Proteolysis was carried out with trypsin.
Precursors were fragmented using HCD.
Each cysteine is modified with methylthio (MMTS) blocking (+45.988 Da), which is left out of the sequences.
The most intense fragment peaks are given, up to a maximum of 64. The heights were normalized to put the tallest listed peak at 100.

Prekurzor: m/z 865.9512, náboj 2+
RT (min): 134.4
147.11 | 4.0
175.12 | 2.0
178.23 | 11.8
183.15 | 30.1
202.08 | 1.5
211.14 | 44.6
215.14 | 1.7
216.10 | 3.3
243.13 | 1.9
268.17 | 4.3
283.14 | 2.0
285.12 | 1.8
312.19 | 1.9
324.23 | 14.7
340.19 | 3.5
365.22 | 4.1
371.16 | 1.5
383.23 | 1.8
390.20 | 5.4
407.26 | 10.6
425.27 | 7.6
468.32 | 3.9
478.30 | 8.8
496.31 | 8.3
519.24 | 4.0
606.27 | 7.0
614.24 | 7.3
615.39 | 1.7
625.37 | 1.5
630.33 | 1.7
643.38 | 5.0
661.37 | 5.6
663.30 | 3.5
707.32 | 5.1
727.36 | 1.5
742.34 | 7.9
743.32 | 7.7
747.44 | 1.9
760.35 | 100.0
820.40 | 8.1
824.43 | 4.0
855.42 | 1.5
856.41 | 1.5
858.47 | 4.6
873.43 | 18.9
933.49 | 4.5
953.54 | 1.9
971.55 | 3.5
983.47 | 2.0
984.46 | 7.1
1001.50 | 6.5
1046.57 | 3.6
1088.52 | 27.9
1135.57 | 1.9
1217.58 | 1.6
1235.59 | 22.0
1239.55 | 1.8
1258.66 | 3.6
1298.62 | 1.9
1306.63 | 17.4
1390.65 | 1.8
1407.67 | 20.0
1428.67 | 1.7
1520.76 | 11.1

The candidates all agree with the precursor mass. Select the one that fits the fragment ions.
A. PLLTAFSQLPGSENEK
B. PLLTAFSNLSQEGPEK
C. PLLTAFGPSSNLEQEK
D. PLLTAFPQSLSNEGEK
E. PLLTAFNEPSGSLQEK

The peptide is PLLTAFSQLPGSENEK (A). Count of matched b and y ions: 20 for A, 12 for B, 11 for C, 12 for D and 11 for E.

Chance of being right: 0.99
Peak assignments:
- y1, 147.11
- a2, 183.15
- b2, 211.14
- internal LT, 215.14
- internal SQ, 216.10
- internal LPG, 268.17
- b3, 324.23
- internal PGSE, 371.16
- y3, 390.20
- b4-H2O, 407.26
- b4, 425.27
- a5, 468.32
- b5-H2O, 478.30
- b5, 496.31
- y4, 519.24
- y5, 606.27
- internal PGSENE, 614.24
- a6, 615.39
- b6-H2O, 625.37
- b6, 643.38
- y6, 663.30
- y7-H2O, 742.34
- y7-NH3, 743.32
- y7, 760.35
- y8-H2O, 855.42
- y8-NH3, 856.41
- b8, 858.47
- y8, 873.43
- b9-H2O, 953.54
- b9, 971.55
- y9-H2O, 983.47
- y9-NH3, 984.46
- y9, 1001.50
- y10, 1088.52
- y11-H2O, 1217.58
- y11, 1235.59
- y12, 1306.63
- y13-NH3, 1390.65
- y13, 1407.67
- y14, 1520.76